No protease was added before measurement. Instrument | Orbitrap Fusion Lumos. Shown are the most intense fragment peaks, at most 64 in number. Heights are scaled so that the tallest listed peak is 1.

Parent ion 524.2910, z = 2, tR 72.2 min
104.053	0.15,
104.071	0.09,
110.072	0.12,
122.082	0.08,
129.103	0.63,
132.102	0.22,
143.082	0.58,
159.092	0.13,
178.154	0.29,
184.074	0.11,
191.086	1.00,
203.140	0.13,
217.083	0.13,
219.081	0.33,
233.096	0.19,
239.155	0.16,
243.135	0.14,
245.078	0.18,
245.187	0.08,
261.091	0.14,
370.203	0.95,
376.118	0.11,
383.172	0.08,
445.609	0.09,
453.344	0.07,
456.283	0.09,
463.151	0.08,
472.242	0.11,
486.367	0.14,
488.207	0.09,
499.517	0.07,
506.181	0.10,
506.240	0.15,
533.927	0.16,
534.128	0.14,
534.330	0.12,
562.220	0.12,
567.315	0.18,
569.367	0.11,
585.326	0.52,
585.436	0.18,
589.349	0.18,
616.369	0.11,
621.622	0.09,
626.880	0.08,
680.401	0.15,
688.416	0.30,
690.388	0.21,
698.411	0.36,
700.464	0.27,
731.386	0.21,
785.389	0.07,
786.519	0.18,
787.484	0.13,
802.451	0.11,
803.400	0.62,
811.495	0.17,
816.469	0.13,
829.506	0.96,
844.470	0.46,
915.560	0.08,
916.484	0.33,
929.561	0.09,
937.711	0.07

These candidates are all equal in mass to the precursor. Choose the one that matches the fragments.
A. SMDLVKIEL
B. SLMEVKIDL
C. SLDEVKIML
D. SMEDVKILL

D - SMEDVKILL. Counting the matched b and y ions gives 4 for A, 2 for B, 2 for C and 11 for D.

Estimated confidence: very high, 99%
Interpreted peaks: 104.053 imm(M), 132.102 y1, 191.086 a2, 219.081 b2, 245.187 y2, 376.118 int(MED), 456.283 int(DVKI), 463.151 b4, 472.242 int(EDVK), 486.367 y4, 562.220 b5, 585.436 y5, 700.464 y6, 785.389 b7-H2O, 803.400 b7, 811.495 y7-H2O, 829.506 y7, 916.484 b8